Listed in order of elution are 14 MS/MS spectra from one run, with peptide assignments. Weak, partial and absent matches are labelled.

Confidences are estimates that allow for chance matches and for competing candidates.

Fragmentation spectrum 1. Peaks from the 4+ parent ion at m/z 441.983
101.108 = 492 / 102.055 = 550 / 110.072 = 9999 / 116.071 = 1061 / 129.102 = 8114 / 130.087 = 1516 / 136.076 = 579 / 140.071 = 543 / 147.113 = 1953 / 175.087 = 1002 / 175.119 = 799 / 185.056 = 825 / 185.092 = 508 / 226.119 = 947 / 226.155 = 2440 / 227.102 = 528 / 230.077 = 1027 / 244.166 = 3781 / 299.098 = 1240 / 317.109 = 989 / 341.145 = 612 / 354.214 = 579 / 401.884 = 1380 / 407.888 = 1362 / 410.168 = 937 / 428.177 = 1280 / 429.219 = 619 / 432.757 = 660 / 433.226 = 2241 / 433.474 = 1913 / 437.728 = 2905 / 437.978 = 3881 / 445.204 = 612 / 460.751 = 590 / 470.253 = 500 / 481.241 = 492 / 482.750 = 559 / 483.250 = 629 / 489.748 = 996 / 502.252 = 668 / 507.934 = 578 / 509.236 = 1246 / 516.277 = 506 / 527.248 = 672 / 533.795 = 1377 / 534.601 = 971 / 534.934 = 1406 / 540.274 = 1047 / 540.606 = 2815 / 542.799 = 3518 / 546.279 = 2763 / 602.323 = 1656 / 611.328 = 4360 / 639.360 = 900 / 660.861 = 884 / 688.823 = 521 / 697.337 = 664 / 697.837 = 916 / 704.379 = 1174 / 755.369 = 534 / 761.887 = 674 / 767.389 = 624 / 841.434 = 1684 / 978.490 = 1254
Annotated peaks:
147.113  y1
244.166  y2
542.799  y8(2+)
611.328  y9(2+)
407.888  y9(3+)
660.861  y10(2+)
704.379  y11(2+)
507.934  y12(3+)
546.279  y13(3+)
445.204  b4
697.337  b11(2+)
540.274  b13(3+)
129.102  y1-H2O
130.087  y1-NH3
226.155  y2-H2O
432.757  y7-H2O(2+)
533.795  y8-H2O(2+)
602.323  y9-H2O(2+)
226.119  b2-H2O
227.102  b2-NH3
341.145  b3-NH3
428.177  b4-NH3
527.248  b5-NH3
688.823  b11-NH3(2+)
101.108  a1
437.728  parent-NH3(4+)
230.077  int(DN)
299.098  int(DNS-H2O)
317.109  int(DNS)
354.214  int(PQK)
102.055  immonium E
110.072  immonium H
437.978  parent-NH3(4+) M+1
697.837  b11(2+) M+1
Plausible peptides: {"KDNSVHW[+15.9949]ERPQKPK": "65%", "KDNSVHWERP[+15.9949]QKPK": "5%"}

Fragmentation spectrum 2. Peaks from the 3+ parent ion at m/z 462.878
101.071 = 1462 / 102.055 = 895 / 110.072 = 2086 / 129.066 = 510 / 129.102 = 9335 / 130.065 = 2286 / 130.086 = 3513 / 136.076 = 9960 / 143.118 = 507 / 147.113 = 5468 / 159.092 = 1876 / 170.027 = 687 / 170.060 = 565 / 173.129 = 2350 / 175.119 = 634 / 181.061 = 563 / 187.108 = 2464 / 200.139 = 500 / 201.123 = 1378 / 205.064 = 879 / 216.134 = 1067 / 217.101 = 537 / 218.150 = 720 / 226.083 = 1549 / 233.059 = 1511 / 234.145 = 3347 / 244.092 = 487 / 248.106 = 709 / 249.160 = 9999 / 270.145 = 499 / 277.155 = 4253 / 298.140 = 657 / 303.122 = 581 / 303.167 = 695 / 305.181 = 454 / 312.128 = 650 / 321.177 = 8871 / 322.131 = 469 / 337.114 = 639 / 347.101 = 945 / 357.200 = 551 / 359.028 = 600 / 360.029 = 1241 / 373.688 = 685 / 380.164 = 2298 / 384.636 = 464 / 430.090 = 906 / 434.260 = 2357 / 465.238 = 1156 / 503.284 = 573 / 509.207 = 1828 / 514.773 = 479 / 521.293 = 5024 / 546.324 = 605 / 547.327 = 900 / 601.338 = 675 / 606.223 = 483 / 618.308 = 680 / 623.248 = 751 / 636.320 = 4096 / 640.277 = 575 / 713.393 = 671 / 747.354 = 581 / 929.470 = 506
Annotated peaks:
147.113  y1
234.145  y2
321.177  y3
434.260  y4
521.293  y5
636.320  y6
277.155  b2
380.164  b3
509.207  b4
623.248  b5
129.102  y1-H2O
130.086  y1-NH3
216.134  y2-H2O
303.167  y3-H2O
503.284  y5-H2O
618.308  y6-H2O
747.354  y7-NH3
373.688  y7-H2O(2+)
606.223  b5-NH3
249.160  a2
173.129  int(SI-CO)
201.123  int(SI)
205.064  int(CE-CO)
217.101  int(IC)
226.083  int(EN-H2O)
233.059  int(CE)
244.092  int(EN)
347.101  int(CEN)
101.071  immonium Q
102.055  immonium E
136.076  immonium Y
Plausible peptides: {"YICENQDSISSK": "99%"}

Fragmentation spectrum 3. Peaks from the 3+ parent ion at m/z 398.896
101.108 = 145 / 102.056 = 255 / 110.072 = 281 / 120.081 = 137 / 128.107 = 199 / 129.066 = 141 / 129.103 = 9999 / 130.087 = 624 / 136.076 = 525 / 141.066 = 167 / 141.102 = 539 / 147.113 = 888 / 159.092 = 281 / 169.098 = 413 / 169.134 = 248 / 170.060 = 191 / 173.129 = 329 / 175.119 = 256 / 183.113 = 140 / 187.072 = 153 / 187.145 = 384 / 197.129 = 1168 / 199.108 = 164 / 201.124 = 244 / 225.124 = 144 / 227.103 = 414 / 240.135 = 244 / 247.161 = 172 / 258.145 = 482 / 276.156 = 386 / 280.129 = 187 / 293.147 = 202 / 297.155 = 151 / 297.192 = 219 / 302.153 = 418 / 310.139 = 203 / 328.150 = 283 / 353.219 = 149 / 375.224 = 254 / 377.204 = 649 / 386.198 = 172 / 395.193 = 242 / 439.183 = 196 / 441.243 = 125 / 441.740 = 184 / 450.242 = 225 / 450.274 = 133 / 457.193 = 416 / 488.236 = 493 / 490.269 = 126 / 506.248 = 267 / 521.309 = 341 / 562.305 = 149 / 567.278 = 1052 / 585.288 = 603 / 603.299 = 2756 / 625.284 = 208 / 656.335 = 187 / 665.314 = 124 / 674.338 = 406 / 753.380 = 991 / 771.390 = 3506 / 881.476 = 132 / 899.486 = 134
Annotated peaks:
147.113  y1
276.156  y2
377.204  y3
506.248  y4
603.299  y5
302.153  y5(2+)
674.338  y6
771.390  y7
386.198  y7(2+)
899.486  y8
450.242  y8(2+)
183.113  b2
129.103  y1-H2O
130.087  y1-NH3
258.145  y2-H2O
488.236  y4-H2O
585.288  y5-H2O
293.147  y5-H2O(2+)
753.380  y7-H2O
881.476  y8-H2O
441.243  y8-H2O(2+)
297.192  int(KPA)
310.139  int(PET-H2O)
328.150  int(PET)
395.193  int(PAPE)
457.193  int(PETE)
625.284  int(PAPETE)
101.108  immonium K
102.056  immonium E
Plausible peptides: {"VT[-18.0106]IKPAPETEK": "70%"}

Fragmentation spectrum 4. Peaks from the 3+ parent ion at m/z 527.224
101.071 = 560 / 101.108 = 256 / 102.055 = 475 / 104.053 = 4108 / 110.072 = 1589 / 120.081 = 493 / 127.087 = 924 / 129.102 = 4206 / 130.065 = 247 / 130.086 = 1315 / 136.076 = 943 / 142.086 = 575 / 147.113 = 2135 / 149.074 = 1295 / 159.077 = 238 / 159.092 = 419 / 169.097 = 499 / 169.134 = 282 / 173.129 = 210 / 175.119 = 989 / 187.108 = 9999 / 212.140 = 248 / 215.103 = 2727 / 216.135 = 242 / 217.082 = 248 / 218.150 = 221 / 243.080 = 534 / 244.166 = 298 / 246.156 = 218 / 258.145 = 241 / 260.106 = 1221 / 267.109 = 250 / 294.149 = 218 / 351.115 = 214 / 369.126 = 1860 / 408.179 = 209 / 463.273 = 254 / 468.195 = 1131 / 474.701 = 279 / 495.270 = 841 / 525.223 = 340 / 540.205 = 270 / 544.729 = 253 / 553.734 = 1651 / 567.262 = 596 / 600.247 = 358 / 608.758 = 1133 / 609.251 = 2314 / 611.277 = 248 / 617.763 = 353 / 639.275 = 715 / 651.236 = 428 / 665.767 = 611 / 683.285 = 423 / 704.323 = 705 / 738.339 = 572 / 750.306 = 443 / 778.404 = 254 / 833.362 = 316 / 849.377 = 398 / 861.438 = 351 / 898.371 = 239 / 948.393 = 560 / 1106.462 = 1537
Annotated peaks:
147.113  y1
369.126  y2
468.195  y3
567.262  y4
704.323  y5
833.362  y6
948.393  y7
474.701  y7(2+)
525.223  y8(2+)
1106.462  y9
553.734  y9(2+)
617.763  y10(2+)
683.285  y11(2+)
215.103  b2
129.102  y1-H2O
130.086  y1-NH3
351.115  y2-H2O
408.179  y6-H2O(2+)
544.729  y9-H2O(2+)
608.758  y10-H2O(2+)
609.251  y10-NH3(2+)
187.108  a2
159.077  int(GT)
217.082  int(TD)
260.106  int(MQ)
267.109  int(EH)
101.071  immonium Q
101.108  immonium K
102.055  immonium E
104.053  immonium M
110.072  immonium H
Plausible peptides: {"DVMQGTDEHVVC[+119.0041]K": "90%"}

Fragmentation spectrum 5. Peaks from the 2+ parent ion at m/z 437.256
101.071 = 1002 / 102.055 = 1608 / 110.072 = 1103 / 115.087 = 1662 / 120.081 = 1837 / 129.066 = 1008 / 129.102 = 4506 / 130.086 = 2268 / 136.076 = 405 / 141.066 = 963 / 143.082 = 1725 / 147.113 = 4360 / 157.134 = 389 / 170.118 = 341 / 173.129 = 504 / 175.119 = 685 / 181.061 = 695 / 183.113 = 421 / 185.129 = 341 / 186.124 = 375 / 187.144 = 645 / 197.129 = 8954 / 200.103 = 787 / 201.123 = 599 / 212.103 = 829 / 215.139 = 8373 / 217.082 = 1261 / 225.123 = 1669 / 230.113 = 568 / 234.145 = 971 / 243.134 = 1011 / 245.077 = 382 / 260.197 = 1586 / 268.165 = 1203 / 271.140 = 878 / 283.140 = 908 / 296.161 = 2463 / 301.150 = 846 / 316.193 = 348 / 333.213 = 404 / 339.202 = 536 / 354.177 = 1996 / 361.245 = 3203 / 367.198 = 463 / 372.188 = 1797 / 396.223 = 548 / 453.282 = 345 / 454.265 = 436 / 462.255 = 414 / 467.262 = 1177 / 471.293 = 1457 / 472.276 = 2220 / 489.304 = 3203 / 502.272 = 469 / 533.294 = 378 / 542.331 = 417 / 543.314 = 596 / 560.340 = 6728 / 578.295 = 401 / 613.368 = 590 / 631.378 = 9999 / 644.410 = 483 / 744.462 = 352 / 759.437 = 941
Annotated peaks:
147.113  y1
260.197  y2
361.245  y3
489.304  y4
560.340  y5
631.378  y6
316.193  y6(2+)
744.462  y7
243.134  b2
129.102  y1-H2O
130.086  y1-NH3
471.293  y4-H2O
472.276  y4-NH3
542.331  y5-H2O
543.314  y5-NH3
613.368  y6-H2O
225.123  b2-H2O
296.161  b3-H2O
367.198  b4-H2O
102.055  a1
215.139  a2
115.087  int(AA-CO)
143.082  int(AA)
157.134  int(LA-CO)
185.129  int(LA)
200.103  int(AQ)
212.103  int(QT-H2O)
230.113  int(QT)
271.140  int(AAQ)
283.140  int(AQT-H2O)
301.150  int(AQT)
372.188  int(AAQT)
101.071  immonium Q
Plausible peptides: {"ELAAQTIK": "99%"}

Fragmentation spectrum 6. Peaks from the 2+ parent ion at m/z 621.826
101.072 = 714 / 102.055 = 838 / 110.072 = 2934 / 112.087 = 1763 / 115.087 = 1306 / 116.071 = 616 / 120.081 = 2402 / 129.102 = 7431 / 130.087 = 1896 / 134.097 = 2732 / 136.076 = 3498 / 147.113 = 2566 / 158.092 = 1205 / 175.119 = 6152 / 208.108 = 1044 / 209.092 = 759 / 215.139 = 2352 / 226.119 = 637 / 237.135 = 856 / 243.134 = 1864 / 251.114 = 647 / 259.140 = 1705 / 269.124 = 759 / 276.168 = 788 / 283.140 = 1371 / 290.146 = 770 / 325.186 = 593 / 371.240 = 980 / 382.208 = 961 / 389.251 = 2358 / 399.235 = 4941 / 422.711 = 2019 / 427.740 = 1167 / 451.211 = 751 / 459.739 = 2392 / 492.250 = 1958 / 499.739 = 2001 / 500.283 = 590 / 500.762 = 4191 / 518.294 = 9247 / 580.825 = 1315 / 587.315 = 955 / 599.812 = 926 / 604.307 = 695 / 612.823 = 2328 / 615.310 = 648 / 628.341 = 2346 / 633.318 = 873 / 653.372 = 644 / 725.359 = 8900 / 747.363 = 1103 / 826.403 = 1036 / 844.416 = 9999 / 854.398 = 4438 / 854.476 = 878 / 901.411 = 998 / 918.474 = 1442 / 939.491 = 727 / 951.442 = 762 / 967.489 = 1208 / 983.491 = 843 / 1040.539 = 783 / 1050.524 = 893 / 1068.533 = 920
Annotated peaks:
175.119  y1
276.168  y2
389.251  y3
518.294  y4
633.318  y5
918.474  y7
459.739  y7(2+)
325.186  b3
725.359  b6
854.398  b7
967.489  b8
1068.533  b9
158.092  y1-NH3
259.140  y2-NH3
371.240  y3-H2O
500.283  y4-H2O
615.310  y5-H2O
499.739  y8-NH3(2+)
1050.524  b9-H2O
939.491  a8
1040.539  a9
612.823  parent-H2O(2+)
102.055  immonium E
112.087  immonium R-NH3
Plausible peptides: {"KVD[-18.0106]WVDEITR": "80%", "KD[-18.0106]VWVDEITR": "10%"}

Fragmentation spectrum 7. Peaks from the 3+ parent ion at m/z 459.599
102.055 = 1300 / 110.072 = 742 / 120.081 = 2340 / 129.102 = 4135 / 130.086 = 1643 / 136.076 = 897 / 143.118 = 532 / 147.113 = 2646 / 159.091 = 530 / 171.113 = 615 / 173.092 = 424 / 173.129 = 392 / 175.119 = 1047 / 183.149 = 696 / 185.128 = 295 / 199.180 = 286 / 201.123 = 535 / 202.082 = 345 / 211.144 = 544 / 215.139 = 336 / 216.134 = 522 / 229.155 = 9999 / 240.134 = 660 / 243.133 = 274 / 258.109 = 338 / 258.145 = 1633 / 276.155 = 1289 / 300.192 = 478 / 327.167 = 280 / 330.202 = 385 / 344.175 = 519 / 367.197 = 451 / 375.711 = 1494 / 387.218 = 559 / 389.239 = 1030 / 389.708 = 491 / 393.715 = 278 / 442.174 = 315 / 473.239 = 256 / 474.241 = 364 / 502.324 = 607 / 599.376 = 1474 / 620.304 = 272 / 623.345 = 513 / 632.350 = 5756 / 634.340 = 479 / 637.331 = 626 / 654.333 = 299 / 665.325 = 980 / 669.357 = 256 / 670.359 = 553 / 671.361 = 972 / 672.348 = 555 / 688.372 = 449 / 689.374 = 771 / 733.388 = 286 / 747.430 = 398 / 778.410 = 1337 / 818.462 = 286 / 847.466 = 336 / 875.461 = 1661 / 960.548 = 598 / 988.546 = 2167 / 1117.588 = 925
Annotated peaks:
147.113  y1
276.155  y2
389.239  y3
502.324  y4
599.376  y5
300.192  y5(2+)
778.410  b8
389.708  b8(2+)
875.461  b9
988.546  b10
129.102  y1-H2O
130.086  y1-NH3
258.145  y2-H2O
847.466  a9
960.548  a10
102.055  immonium E
Plausible peptides: {"D[-18.0106]LVDGAPKPLLEK": "20%", "DLVD[-18.0106]GAPKPLLEK": "20%"}

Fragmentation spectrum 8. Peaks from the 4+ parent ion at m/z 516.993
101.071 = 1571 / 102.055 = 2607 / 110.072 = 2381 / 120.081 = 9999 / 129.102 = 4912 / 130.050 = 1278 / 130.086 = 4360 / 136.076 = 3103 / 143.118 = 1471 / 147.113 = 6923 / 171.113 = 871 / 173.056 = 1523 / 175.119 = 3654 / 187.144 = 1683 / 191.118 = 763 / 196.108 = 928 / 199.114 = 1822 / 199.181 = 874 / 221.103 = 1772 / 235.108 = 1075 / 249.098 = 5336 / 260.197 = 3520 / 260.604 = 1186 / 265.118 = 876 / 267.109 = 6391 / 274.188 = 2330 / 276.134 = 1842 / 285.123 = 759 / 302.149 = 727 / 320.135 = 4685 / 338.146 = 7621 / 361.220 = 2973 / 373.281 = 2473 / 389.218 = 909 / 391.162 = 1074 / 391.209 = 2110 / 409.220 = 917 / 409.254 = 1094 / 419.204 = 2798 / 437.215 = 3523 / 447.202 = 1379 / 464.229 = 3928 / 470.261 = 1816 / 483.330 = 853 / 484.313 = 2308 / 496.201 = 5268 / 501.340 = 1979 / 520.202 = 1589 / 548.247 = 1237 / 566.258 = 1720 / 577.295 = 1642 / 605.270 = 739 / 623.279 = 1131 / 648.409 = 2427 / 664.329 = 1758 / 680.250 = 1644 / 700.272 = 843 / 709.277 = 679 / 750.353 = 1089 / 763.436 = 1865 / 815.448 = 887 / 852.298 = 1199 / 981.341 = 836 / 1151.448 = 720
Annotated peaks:
147.113  y1
664.329  y11(2+)
750.353  y13(2+)
267.109  b2
338.146  b3
437.215  b4
566.258  b5
623.279  b6
129.102  y1-H2O
130.086  y1-NH3
249.098  b2-H2O
320.135  b3-H2O
419.204  b4-H2O
548.247  b5-H2O
605.270  b6-H2O
102.055  a1
409.220  a4
143.118  int(AV-CO)
171.113  int(AV)
173.056  int(GD)
276.134  int(FQ)
389.218  int(FQL)
391.162  int(DFQ)
483.330  int(QLLK)
101.071  immonium Q
110.072  immonium H
120.081  immonium F
Plausible peptides: {"EHAVEGDC[+47.9847]DFQLLKLDGK": "35%"}

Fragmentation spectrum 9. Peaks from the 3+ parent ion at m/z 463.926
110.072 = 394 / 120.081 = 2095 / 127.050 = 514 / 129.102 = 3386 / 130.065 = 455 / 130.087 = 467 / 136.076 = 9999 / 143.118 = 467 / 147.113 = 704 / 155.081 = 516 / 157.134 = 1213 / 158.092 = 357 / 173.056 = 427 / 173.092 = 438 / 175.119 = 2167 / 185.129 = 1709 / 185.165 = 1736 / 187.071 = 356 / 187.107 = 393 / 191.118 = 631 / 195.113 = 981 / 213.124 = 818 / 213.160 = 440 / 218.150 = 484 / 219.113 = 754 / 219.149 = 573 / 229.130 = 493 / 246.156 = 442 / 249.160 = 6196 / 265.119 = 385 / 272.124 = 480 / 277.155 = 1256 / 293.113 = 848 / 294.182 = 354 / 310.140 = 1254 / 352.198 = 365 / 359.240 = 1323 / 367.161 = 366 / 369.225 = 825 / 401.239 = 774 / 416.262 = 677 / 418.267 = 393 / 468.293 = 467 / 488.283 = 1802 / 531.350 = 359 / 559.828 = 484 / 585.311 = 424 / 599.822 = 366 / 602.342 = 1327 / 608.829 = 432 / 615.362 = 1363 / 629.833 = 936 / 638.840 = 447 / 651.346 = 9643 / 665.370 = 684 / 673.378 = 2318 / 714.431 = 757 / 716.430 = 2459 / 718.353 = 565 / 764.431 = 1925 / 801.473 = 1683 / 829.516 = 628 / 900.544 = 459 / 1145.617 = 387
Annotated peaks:
175.119  y1
1145.617  y11
173.092  b2
158.092  y1-NH3
155.081  b2-H2O
Plausible peptides: {"TAASRSGLSKAPSR selected as M+1": "30%"}

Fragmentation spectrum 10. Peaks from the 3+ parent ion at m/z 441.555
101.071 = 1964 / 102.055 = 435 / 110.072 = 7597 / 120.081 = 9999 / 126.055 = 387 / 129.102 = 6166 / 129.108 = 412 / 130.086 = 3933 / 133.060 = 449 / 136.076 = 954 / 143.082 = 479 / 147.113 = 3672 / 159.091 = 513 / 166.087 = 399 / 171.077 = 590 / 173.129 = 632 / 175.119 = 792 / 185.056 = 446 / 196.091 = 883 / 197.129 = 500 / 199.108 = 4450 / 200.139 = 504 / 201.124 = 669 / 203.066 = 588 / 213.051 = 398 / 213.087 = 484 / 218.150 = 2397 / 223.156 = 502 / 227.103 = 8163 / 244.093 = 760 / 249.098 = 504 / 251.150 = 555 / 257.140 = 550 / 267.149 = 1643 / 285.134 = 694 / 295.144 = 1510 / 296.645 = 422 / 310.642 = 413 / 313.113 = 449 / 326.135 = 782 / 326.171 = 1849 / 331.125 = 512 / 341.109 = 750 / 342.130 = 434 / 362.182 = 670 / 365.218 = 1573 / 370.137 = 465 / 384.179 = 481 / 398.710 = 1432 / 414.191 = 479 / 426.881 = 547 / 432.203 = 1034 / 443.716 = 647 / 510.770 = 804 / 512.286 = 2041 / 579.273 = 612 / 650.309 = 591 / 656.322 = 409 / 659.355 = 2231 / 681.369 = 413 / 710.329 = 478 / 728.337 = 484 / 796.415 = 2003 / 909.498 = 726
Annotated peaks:
147.113  y1
218.150  y2
365.218  y3
512.286  y4
659.355  y5
796.415  y6
398.710  y6(2+)
909.498  y7
171.077  b2
129.102  y1-H2O
130.086  y1-NH3
200.139  y2-H2O
201.124  y2-NH3
510.770  y8-NH3(2+)
143.082  a2
185.056  int(S[-18.0106]D)
223.156  int(IH-CO)
244.093  int(DQ)
251.150  int(IH)
257.140  int(HF-CO)
267.149  int(FF-CO)
285.134  int(HF)
295.144  int(FF)
313.113  int(S[-18.0106]DQ)
432.203  int(HFF)
579.273  int(HFFF)
101.071  immonium Q
110.072  immonium H
120.081  immonium F
Plausible peptides: {"TS[-18.0106]DQIHFFFAK": "40%", "T[-18.0106]SDQIHFFFAK": "25%", "TSD[-18.0106]QIHFFFAK": "25%"}

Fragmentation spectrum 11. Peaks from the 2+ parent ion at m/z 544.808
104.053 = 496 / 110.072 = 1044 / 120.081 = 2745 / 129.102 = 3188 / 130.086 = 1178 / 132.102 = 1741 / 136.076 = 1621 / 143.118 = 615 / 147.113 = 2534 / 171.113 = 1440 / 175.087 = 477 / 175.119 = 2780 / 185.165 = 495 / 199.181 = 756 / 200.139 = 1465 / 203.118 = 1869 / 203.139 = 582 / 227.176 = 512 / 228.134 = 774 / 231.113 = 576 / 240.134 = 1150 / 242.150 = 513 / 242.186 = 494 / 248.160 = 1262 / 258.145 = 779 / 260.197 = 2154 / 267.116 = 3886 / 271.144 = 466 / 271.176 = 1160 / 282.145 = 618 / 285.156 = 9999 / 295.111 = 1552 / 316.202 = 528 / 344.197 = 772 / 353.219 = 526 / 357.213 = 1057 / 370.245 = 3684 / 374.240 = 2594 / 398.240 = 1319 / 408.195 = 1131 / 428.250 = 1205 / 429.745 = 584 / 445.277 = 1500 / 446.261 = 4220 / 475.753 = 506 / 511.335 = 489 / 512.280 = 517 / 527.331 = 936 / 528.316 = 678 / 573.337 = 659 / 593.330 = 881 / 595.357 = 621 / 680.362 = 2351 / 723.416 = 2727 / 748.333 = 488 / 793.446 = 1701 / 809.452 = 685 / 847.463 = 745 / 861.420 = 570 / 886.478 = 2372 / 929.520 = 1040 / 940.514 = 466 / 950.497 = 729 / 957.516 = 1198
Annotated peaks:
132.102  y1
203.139  y2
847.463  y7
242.150  b3
511.335  b5
723.416  b7
886.478  b8
957.516  b9
929.520  a9
136.076  immonium Y
Plausible peptides: {"AGLLRPDYAL": "70%"}

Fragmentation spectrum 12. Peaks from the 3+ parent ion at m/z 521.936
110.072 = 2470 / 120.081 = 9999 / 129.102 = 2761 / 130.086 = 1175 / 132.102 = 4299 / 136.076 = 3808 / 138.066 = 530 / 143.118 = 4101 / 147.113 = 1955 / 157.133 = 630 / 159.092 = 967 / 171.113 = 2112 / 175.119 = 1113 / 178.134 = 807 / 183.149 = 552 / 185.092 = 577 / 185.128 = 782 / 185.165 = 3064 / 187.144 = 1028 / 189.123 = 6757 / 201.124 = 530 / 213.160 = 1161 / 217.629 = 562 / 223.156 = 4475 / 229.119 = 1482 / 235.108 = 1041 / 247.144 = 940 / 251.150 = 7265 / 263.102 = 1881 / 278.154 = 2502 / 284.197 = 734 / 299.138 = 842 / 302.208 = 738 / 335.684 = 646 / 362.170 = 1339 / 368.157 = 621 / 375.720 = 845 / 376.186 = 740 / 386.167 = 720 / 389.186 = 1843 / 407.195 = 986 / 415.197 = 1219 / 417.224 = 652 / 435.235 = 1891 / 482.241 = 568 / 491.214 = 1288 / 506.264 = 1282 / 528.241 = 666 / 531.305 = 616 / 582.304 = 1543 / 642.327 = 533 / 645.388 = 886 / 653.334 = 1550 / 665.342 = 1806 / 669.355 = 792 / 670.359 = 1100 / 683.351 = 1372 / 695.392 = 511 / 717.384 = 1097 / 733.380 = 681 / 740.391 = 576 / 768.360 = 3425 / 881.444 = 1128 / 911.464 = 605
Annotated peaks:
147.113  y1
278.154  y2
407.195  y3
506.264  y4
653.334  y5
768.360  y6
881.444  y7
251.150  b2
435.235  b4
582.304  b5
683.351  b6
911.464  b8
129.102  y1-H2O
130.086  y1-NH3
389.186  y3-H2O
417.224  b4-H2O
665.342  b6-H2O
223.156  a2
185.092  int(PS)
201.124  int(ID-CO)
229.119  int(ID)
235.108  int(SF)
247.144  int(FV)
263.102  int(DF)
362.170  int(DFV)
376.186  int(IDF)
491.214  int(DFVE)
110.072  immonium H
120.081  immonium F
Plausible peptides: {"HIPSFTIDFVEMK": "99%"}

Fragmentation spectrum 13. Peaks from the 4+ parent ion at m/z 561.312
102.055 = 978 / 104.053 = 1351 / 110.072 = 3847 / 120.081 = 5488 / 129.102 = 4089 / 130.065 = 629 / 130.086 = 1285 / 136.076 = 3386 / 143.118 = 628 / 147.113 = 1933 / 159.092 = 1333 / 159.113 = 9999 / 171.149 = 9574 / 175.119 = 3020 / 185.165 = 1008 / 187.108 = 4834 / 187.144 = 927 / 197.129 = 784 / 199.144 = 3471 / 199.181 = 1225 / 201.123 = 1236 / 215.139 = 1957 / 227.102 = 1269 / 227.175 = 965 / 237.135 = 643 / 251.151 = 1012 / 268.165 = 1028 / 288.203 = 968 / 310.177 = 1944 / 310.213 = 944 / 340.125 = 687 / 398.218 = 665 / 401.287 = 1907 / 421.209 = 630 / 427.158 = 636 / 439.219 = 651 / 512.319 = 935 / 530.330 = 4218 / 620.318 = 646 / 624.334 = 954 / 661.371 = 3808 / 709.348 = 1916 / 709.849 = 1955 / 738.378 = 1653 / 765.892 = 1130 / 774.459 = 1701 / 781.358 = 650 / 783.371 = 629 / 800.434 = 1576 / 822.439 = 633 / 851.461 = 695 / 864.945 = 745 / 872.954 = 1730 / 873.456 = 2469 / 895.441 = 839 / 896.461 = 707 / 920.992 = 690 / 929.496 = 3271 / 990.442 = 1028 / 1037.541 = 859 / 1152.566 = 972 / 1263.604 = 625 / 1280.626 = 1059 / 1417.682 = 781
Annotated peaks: none
Plausible peptides: no confident match

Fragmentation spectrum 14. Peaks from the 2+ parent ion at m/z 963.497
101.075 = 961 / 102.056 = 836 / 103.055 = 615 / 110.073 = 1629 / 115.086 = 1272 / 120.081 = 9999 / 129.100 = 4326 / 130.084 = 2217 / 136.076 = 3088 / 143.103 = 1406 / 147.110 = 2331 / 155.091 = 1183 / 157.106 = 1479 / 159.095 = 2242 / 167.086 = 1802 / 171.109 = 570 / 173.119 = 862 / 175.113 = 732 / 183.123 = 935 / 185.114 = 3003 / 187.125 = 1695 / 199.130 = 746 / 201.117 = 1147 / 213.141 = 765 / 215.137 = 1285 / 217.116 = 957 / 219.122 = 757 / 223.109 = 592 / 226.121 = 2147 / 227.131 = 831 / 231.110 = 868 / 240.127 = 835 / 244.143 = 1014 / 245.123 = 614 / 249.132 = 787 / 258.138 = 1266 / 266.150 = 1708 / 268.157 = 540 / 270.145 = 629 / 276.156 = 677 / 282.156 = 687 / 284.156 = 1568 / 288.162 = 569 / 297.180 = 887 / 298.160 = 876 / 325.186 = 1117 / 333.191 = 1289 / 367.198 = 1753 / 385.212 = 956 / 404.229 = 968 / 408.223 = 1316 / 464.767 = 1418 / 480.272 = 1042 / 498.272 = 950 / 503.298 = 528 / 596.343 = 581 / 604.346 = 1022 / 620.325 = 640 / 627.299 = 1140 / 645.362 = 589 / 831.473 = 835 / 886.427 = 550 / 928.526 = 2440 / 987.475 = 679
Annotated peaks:
333.191  y2
404.229  y3
503.298  y4
604.346  y5
831.473  y8
928.526  y9
464.767  y9(2+)
130.084  y1-NH3
226.121  int(PGA)
325.186  int(PGAV)
120.081  immonium F
136.076  immonium Y
Plausible peptides: {"VC[+57.0215]LISDFYPGAVTVAWK": "90%"}

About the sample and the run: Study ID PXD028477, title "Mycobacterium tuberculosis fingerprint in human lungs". Organisms in this study: Homo sapiens and Mycobacterium tuberculosis H37Rv. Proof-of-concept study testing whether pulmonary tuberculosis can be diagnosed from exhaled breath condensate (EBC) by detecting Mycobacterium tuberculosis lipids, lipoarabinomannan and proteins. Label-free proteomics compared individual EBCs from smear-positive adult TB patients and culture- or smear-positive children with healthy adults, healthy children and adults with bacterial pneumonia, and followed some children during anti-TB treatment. Conditions of this sample: material: exhaled breath condensate; extract: total protein, trypsin digest. Proteins were subjected to digestion with trypsin. The instrument in this experiment was Q Exactive HF-X.